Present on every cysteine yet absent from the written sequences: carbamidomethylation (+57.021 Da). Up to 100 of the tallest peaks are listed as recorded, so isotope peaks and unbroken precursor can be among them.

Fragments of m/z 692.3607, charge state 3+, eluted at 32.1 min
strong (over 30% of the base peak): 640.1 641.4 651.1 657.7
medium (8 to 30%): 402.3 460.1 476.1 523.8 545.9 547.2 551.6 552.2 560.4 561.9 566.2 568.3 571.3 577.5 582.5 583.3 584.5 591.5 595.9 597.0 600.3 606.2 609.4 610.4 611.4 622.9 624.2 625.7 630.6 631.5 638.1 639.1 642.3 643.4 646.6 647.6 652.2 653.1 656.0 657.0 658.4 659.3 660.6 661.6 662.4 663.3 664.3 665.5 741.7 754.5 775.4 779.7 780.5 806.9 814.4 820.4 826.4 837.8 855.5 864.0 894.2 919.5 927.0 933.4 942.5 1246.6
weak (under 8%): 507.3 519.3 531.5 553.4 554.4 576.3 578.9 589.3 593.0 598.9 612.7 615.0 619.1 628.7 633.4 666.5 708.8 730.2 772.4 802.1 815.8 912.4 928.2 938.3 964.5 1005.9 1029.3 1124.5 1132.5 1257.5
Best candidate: SNSLDK[Label:13C(6)15N(2)]HQQSSTLGNSVVR[Label:13C(6)15N(4)], probability 99%
Modifications: a heavy SILAC label on K6 and a heavy SILAC label on R19 | Monoisotopic mass: 2074.0522 Da | Mass error: +3.9 ppm | Intensity explained: 16% | Cleavages seen: 9 of 18 | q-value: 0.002 | Source protein: Dedicator of cytokinesis protein 9 (DOCK9, Q9BZ29) | Protein positions: 1273-1291 | Measured neutral mass: 2074.060 Da | Residues the ladder does not order: S1-S3, D5-H7, N15-R19
Assigned peaks:
584.5 y5
641.4 y6
754.5 y7
855.5 y8
942.5 y9
643.4 y12²⁺
894.2 y16²⁺
402.3 b4
523.8 b9²⁺
661.6 b12²⁺
772.4 b7-H2O
642.3 y6 13C

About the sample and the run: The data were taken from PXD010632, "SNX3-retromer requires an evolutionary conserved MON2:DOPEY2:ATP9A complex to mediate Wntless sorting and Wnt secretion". The sample was taken from Homo sapiens. Experimental condition: strain: RPE-1; material: cell lysate; extract: GFP nanotrap immunoprecipitation; silac channels: GFP (light), GFP-SNX3 (medium), GFP-SNX12 (heavy). The sample was digested using trypsin. Peptides were fragmented with CID and the spectra were recorded on LTQ Orbitrap Velos. Fragment tolerance: 0.5 m/z.